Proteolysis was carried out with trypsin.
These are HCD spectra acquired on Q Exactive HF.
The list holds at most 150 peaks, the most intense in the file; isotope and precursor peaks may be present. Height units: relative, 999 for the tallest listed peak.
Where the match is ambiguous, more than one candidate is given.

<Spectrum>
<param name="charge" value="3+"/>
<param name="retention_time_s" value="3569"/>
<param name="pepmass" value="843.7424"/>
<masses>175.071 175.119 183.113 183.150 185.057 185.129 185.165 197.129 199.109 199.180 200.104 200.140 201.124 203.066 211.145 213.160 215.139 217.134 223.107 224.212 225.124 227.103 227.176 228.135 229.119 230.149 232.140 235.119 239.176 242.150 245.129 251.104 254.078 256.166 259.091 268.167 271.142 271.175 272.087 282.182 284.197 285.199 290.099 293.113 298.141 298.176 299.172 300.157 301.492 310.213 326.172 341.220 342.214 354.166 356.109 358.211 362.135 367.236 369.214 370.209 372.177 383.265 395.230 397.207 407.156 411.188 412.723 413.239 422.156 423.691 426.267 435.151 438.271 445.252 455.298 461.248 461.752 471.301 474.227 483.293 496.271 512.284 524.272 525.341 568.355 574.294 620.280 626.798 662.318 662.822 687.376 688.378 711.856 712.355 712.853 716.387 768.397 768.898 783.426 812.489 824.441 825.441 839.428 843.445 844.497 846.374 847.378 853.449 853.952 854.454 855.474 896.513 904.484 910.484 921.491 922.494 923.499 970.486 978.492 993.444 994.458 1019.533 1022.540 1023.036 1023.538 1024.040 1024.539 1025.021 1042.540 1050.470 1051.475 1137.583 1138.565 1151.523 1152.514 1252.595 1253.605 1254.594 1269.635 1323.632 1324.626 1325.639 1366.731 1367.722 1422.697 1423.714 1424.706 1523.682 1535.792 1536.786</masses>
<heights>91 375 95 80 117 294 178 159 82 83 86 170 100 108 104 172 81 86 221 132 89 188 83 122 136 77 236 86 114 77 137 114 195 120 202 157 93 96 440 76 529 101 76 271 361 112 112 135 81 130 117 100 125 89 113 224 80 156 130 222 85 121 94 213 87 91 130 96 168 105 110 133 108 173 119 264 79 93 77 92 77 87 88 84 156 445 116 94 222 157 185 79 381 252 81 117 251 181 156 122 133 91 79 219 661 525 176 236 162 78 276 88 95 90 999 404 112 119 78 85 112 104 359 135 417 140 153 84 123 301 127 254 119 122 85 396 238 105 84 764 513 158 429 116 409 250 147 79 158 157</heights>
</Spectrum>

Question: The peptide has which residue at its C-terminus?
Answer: The residue is arginine (R).

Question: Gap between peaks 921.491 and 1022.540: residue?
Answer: The difference is 101.049, which corresponds to threonine (T), residue mass 101.048.

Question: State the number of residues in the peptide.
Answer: It contains 23 residues.

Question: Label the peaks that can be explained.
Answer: 175.119 = y1, 445.252 = y4, 574.294 = y5, 687.376 = y6, 824.441 = y7, 412.723 = y7²⁺, 921.491 = y8, 461.248 = y8²⁺, 1022.540 = y9, 1252.595 = y11, 626.798 = y11²⁺, 1323.632 = y12, 662.318 = y12²⁺, 1422.697 = y13, 711.856 = y13²⁺, 1535.792 = y14, 768.397 = y14²⁺, 853.449 = y16²⁺, 203.066 = b2, 290.099 = b3, 185.057 = b2-H2O, 272.087 = b3-H2O, 435.151 = b4-H2O, 175.071 = a2, 271.142 = internal QAA, 284.197 = internal LGI, 300.157 = internal ELG, 354.166 = internal EEL-H2O, 372.177 = internal EEL, 383.265 = internal GIIV, 413.239 = internal ELGI, 422.156 = internal YEE, 285.199 = internal LGI 13C, 461.752 = y8²⁺ 13C, 662.822 = y12²⁺ 13C, 688.378 = y6 13C, 712.355 = y13²⁺ 13C, 712.853 = y13²⁺ 13C2, 768.898 = y14²⁺ 13C, 825.441 = y7 13C, 853.952 = y16²⁺ 13C, 854.454 = y16²⁺ 13C2, 922.494 = y8 13C, 923.499 = y8 13C2, 1023.538 = y9 13C, 1024.539 = y9 13C2, 1253.605 = y11 13C, 1324.626 = y12 13C, 1325.639 = y12 13C2, 1536.786 = y14 13C

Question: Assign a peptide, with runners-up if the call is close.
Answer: DSSYEELGIIVADDTPHIEQAAR (0.99)

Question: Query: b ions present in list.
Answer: b2 and b3.

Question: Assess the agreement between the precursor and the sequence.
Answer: The computed m/z is 843.7416; the error is therefore +0.9 ppm.